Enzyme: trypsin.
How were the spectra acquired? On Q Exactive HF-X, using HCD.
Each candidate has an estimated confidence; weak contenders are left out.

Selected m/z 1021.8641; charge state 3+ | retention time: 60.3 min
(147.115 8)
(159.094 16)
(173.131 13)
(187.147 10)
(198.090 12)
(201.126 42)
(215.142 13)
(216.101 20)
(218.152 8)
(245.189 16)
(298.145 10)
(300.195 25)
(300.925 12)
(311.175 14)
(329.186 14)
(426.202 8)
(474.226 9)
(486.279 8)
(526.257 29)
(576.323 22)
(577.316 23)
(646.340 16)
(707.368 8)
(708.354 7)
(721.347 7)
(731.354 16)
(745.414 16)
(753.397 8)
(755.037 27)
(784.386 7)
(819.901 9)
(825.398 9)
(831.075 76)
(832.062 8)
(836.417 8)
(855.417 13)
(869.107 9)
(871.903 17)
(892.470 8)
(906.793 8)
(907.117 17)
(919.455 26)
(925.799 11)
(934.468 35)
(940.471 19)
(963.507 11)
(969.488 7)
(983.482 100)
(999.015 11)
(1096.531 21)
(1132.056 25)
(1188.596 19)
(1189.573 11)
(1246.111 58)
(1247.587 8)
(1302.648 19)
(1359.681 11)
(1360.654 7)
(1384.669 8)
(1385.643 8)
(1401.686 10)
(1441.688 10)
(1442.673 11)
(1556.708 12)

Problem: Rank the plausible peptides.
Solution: (pyro)-QGLNLHVFAGSEHGHAAQQPEALDINTLI
ID confidence: 99%

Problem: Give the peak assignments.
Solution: y2 = 245.189 | b6 = 646.340 | b7 = 745.414 | b8 = 892.470 | b9 = 963.507 | b15(2+) = 784.386 | b16(2+) = 819.901 | b17(2+) = 855.417 | b18(2+) = 919.455 | b19(2+) = 983.482 | b21(2+) = 1096.531 | b22(2+) = 1132.056 | b23(2+) = 1188.596 | b24(2+) = 1246.111 | b25(2+) = 1302.648 | b26(2+) = 1359.681 | b27-17(2+) = 1401.686 | int(AGS-18) = 198.090 | int(AGS) = 216.101 | int(PEA) = 298.145 | int(INT-18) = 311.175 | int(INT) = 329.186 | int(QPEA) = 426.202 | int(PEALD) = 526.257

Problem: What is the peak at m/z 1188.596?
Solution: The peak at m/z 1188.596 comes from b23(2+), that is, the first 23 residues (QGLNLHVFAGSEHGHAAQQPEAL), charge 2+.